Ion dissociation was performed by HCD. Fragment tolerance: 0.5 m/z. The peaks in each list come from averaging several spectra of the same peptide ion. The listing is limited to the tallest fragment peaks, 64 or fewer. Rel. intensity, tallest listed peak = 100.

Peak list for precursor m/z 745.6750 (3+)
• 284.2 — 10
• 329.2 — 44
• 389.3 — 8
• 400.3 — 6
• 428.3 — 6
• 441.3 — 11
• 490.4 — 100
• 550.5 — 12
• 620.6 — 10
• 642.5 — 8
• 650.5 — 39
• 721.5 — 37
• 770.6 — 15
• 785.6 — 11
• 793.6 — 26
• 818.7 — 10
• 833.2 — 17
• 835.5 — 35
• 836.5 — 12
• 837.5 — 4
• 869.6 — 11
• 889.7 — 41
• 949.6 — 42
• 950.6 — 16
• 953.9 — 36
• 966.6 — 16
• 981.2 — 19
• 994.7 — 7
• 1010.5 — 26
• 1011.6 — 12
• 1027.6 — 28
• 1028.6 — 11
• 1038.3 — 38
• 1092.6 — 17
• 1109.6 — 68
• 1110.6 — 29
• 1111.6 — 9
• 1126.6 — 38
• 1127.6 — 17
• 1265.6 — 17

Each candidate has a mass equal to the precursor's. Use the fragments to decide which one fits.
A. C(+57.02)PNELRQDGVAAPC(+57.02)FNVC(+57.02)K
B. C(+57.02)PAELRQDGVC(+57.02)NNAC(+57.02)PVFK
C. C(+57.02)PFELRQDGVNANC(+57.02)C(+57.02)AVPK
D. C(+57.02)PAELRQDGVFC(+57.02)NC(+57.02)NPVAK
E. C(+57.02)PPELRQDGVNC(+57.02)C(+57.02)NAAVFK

C(+57.02)PAELRQDGVC(+57.02)NNAC(+57.02)PVFK, labeled B. The number of matched b and y ions is 3 for A, 16 for B, 1 for C, 10 for D and 4 for E.

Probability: 99%
Peak assignments:
m/z 490.4: y_4
m/z 650.5: y_5
m/z 721.5: y_6
m/z 835.5: y_7
m/z 949.6: y_8
m/z 1109.6: y_9
m/z 1265.6: y_11
m/z 833.2: y_14++
m/z 889.7: y_15++
m/z 953.9: y_16++
m/z 1038.3: y_18++
m/z 329.2: b_3
m/z 428.3: b_7++
m/z 1027.6: b_9
m/z 1126.6: b_10
m/z 793.6: b_14++
m/z 1092.6: y_9-NH3
m/z 441.3: b_4-NH3
m/z 1010.5: b_9-NH3
m/z 836.5: y_7 13C
m/z 950.6: y_8 13C
m/z 1011.6: b_9-NH3 13C
m/z 1028.6: b_9 13C
m/z 1110.6: y_9 13C
m/z 1127.6: b_10 13C